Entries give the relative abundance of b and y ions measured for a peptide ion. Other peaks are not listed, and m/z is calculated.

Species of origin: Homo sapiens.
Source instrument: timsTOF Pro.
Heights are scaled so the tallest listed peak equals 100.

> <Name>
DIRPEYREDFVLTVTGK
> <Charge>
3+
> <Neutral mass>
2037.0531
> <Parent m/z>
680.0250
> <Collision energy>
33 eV
204.134; 18.1 y2 / 305.182; 100.0 y3 / 385.219; 47.0 b3 / 404.250; 47.7 y4 / 505.298; 40.9 y5 / 530.265; 51.7 b8++ /
587.778; 30.2 b9++ / 611.315; 84.6 b5 / 618.382; 62.4 y6 / 661.312; 38.3 b10++ / 710.846; 14.1 b11++ / 714.380; 30.2 y12++ /
717.451; 40.3 y7 / 767.388; 71.8 b12++ / 817.912; 68.5 b13++ / 827.428; 30.2 y14++ / 864.519; 54.3 y8 / 867.446; 69.8 b14++ /
917.970; 55.7 b15++ / 946.481; 91.3 b16++ / 1174.549; 6.7 b9
$$$$

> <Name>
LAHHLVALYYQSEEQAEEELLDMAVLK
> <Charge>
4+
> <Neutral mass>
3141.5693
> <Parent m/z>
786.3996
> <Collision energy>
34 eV
260.197; 28.0 y2 / 322.187; 22.9 b3 / 336.203; 56.2 b6++ / 359.265; 32.3 y3 / 395.231; 62.7 y7++ / 428.264; 7.9 b8++ /
430.302; 18.3 y4 / 451.773; 66.3 y8++ / 459.246; 40.5 b4 / 509.795; 44.4 b9++ / 516.294; 26.5 y9++ / 561.343; 17.6 y5 /
572.330; 35.8 b5 / 591.327; 39.8 b10++ / 645.336; 27.6 y11++ / 655.356; 30.8 b11++ / 671.399; 52.3 b6 / 676.370; 100.0 y6 /
680.855; 31.2 y12++ / 698.872; 40.1 b12++ / 742.436; 38.7 b7 / 763.394; 21.5 b13++ / 789.454; 58.1 y7 / 809.406; 45.9 y14++ /
827.915; 36.9 b14++ / 855.520; 3.9 b8 / 891.944; 30.8 b15++ / 902.538; 74.9 y8 / 917.443; 26.9 y16++ / 927.463; 25.4 b16++ /
981.472; 33.3 y17++ / 991.984; 24.4 b17++ / 1018.583; 28.3 b9 / 1031.581; 20.8 y9 / 1056.505; 31.5 b18++ / 1063.004; 22.9 y18++ /
1121.027; 40.9 b19++ / 1144.536; 20.8 y19++ / 1160.623; 12.2 y10 / 1177.569; 39.8 b20++ / 1181.647; 38.7 b10 / 1289.666; 16.1 y11 /
1309.705; 20.8 b11 / 1357.144; 24.4 b23++ / 1360.703; 34.1 y12 / 1396.737; 20.1 b12
$$$$

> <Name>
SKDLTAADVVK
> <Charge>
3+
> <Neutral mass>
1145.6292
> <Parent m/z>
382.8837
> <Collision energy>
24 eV
331.161; 85.4 b3 / 344.187; 55.3 b7++ / 444.245; 75.7 b4 / 460.277; 73.8 y4 / 531.314; 100.0 y5 / 545.293; 73.8 b5 /
602.351; 47.6 y6 / 616.330; 48.5 b6 / 703.398; 61.2 y7 / 802.394; 8.7 b8 / 931.509; 89.3 y9
$$$$

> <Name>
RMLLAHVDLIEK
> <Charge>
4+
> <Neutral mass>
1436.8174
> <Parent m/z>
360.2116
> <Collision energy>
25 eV
276.155; 100.0 y2 / 389.239; 48.6 y3 / 401.233; 76.8 b3 / 462.761; 99.3 y8++ / 468.758; 84.5 b8++ / 502.324; 56.3 y4 /
514.317; 50.7 b4 / 585.354; 54.9 b5 / 617.350; 36.6 y5 / 722.413; 74.7 b6 / 853.478; 46.5 y7 / 924.515; 57.8 y8
$$$$

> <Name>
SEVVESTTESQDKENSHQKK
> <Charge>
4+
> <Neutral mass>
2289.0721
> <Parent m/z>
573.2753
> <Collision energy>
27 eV
217.082; 100.0 b2 / 415.219; 25.0 b4 / 729.353; 58.9 y12++ / 779.876; 61.6 y13++ / 873.916; 97.3 y15++ / 938.438; 93.8 y16++
$$$$

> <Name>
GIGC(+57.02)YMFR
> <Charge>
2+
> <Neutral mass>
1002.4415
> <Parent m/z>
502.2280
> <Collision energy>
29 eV
322.187; 53.7 y2 / 453.228; 44.2 y3 / 616.291; 100.0 y4 / 776.322; 30.5 y5 / 833.343; 68.4 y6
$$$$